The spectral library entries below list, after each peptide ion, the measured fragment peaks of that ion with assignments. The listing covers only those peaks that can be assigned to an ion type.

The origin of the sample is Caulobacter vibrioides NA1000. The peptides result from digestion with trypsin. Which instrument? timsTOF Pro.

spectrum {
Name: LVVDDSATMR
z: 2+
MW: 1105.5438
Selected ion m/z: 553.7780
#m/z	Int. (%)	label
213.160	2	b2
260.125	2	int. SAT
312.230	3	b3
390.182	2	y3-17
407.204	4	y3
461.220	1	y4-17
478.242	4	y4
565.274	28	y5
663.280	1	y6-17
680.303	25	y6
777.318	2	y7-18
795.329	64	y7
894.398	100	y8
993.465	11	y9
}
Confidence: 0.99

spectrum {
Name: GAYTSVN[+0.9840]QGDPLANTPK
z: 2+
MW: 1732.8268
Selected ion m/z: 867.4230
#m/z	Int. (%)	label
345.214	10	y3
393.174	17	b4
459.262	8	y4
462.197	47	b5-18
480.214	7	b5
530.291	16	y5
561.267	43	b6-18
671.332	11	y13^2
723.396	10	y7-17
740.421	30	y7
822.365	23	b8
912.475	61	y9
1040.532	20	y10
1155.563	100	y11
1254.642	21	y12
1341.666	8	y13
1442.703	13	y14
1605.788	12	y15
}
Confidence: 0.98

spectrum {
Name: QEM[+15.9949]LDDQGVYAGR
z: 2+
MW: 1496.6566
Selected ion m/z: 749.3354
#m/z	Int. (%)	label
230.115	8	a2
232.139	29	y2
241.077	8	b2-17
303.177	24	y3
341.145	15	b3-64
387.135	7	b3-18
388.119	74	b3-17
405.147	21	b3
466.240	97	y4
500.215	5	b4-18
501.203	23	b4-17
518.227	7	b4
565.311	16	y5
616.229	23	b5-17
622.328	100	y6
633.253	12	b5
685.308	7	y12^2
731.258	55	b6-17
865.408	68	y8
916.331	31	b8-17
980.432	60	y9
1093.527	36	y10
1240.573	15	y11
}
Confidence: 0.99

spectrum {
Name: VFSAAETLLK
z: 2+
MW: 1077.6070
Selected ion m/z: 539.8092
#m/z	Int. (%)	label
219.148	8	a2
247.143	3	b2
260.196	3	y2
284.123	1	int. AET-18
302.132	2	int. AET
316.164	2	b3-18
334.173	3	b3
359.157	2	int. SAAE
373.281	4	y3
387.203	2	b4-18
415.218	2	int. AETL
474.329	9	y4
603.371	10	y5
674.407	18	y6
745.444	22	y7
814.468	6	y8-18
832.476	100	y8
961.536	9	y9-18
979.546	19	y9
}
Confidence: 0.99

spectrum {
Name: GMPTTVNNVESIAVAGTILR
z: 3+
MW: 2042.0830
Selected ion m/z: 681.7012
#m/z	Int. (%)	label
288.203	6	y2
343.159	6	int. NVE
365.235	8	y7^2
399.222	6	int. PTTV
502.335	15	y4
559.356	79	y5
569.272	10	b6-18
587.284	9	b6
612.382	17	y6-18
630.395	100	y6
711.446	6	y7-18
729.463	89	y7
800.497	62	y8
815.373	11	b8
913.585	10	y9
1000.614	9	y10
1112.508	5	b11-18
1129.659	26	y11
1130.515	6	b11
1855.015	12	y18
}
Confidence: 0.99

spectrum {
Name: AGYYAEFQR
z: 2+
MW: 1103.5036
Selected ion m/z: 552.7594
#m/z	Int. (%)	label
235.106	1	int. YA
292.127	7	b3
303.176	3	y2
433.218	3	y3-17
450.244	20	y3
455.188	2	b4
561.271	2	y4-18
579.288	35	y4
632.318	3	y5-18
633.302	2	y5-17
650.325	100	y5
796.363	3	y6-17
813.386	62	y6
976.450	9	y7
1033.466	4	y8
}
Confidence: 0.99